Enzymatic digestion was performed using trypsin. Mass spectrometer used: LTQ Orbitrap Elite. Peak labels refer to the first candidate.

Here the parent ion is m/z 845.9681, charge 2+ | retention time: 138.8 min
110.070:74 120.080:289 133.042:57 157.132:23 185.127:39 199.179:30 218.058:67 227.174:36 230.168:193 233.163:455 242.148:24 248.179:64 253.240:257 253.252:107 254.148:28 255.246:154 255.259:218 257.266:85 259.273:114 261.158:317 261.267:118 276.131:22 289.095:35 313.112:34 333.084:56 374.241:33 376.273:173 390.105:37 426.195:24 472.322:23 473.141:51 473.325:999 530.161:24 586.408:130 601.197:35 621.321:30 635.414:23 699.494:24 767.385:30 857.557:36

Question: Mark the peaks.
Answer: y1 at 376.273, y2 at 473.325, y3 at 586.408, y4 at 699.494, y6 at 857.557, b2 at 261.158, b3 at 374.241, a2 at 233.163, LA-CO internal at 157.132, LA internal at 185.127, LL-CO internal at 199.179, GC[+57.0215] internal at 218.058, LL internal at 227.174, LAG internal at 242.148, AGC[+57.0215] internal at 289.095, C[+57.0215]GD internal at 333.084, GC[+57.0215]GD internal at 390.105, imm(F) at 120.080, imm(C(cam)) at 133.042, whole tag at 230.168

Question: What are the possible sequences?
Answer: FLLAGC[+57.0215]GDGTIIPK[+229.1629], probability 99%

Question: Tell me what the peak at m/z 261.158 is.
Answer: m/z 261.158 = b2; the first 2 residues (FL), charge 1+.